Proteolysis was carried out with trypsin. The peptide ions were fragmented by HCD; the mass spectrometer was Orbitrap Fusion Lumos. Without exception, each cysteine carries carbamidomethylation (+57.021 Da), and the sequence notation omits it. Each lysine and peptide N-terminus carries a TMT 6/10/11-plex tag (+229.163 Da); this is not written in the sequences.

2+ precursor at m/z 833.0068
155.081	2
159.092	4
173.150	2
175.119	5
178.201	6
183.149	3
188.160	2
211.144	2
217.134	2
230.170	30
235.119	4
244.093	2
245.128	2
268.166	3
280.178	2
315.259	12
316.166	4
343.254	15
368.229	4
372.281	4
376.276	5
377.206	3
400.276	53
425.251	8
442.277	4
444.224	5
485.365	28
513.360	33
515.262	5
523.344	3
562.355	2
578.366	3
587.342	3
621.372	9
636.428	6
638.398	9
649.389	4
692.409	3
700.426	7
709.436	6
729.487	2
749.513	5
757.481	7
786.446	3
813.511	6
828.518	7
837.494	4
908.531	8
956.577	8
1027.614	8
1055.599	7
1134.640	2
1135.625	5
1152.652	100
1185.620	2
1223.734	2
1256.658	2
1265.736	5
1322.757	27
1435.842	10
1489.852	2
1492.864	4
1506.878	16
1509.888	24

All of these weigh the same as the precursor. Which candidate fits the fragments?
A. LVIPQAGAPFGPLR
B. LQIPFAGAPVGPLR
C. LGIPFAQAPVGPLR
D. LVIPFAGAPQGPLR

C (LGIPFAQAPVGPLR). Ion types: b and y; matched: 5 for A, 11 for B, 18 for C and 5 for D.

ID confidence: firm
Peak identities:
- y1, 175.119
- y4, 442.277
- y6, 638.398
- y7, 709.436
- y8, 837.494
- y9, 908.531
- y10, 1055.599
- y11, 1152.652
- y12, 1265.736
- y13, 1322.757
- b1, 343.254
- b2, 400.276
- b3, 513.360
- b5, 757.481
- b6, 828.518
- b7, 956.577
- b8, 1027.614
- b10, 1223.734
- y3-NH3, 368.229
- y4-NH3, 425.251
- y6-NH3, 621.372
- y7-NH3, 692.409
- y11-NH3, 1135.625
- a1, 315.259
- a2, 372.281
- a3, 485.365
- a5, 729.487
- GP internal, 155.081
- IP-CO internal, 183.149
- IP internal, 211.144
- PF-CO internal, 217.134
- PF internal, 245.128
- GIP internal, 268.166
- PFA internal, 316.166
- PFAQ internal, 444.224
- PFAQA internal, 515.262
- intact tag, 230.170